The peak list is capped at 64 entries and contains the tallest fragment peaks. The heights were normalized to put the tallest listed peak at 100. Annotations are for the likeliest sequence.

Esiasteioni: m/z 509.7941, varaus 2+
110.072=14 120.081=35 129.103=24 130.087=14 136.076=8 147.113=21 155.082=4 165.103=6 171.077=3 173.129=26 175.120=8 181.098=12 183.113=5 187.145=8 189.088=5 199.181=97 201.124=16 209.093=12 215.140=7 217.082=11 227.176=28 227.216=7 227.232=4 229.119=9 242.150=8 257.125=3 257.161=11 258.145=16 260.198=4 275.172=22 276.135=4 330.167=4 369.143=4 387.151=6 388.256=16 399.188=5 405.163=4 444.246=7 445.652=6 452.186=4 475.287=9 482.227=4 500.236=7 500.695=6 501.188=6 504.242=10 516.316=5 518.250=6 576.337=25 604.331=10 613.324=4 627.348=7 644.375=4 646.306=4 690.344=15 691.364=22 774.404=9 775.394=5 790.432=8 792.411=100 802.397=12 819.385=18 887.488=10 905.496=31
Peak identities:
m/z 147.113: y1
m/z 275.172: y2
m/z 388.256: y3
m/z 475.287: y4
m/z 576.337: y5
m/z 691.364: y6
m/z 792.411: y7
m/z 905.496: y8
m/z 227.176: b2
m/z 129.103: y1-H2O
m/z 130.087: y1-NH3
m/z 257.161: y2-H2O
m/z 258.145: y2-NH3
m/z 774.404: y7-H2O
m/z 887.488: y8-H2O
m/z 444.246: y8-H2O++
m/z 613.324: b6-H2O
m/z 199.181: a2
m/z 171.077: int. TS-H2O
m/z 173.129: int. SL-CO
m/z 183.113: int. SL-H2O
m/z 187.145: int. LT-CO
m/z 189.088: int. TS
m/z 201.124: int. SL
m/z 215.140: int. LT
m/z 217.082: int. TD
m/z 242.150: int. LQ
m/z 330.167: int. LTD
m/z 405.163: int. TDTS
Top candidate: ILTDTSLQK [near certain, 99%]
Molecular formula: C44H79N11O16
Theoretical neutral mass: 1017.5706 Da
Bonds covered: 8 of 8
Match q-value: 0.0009
Organism: Danio rerio
Measured neutral mass: 1017.574 Da

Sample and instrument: The sample originates from Danio rerio. The proteins were cleaved with trypsin. Fragmentation method: HCD.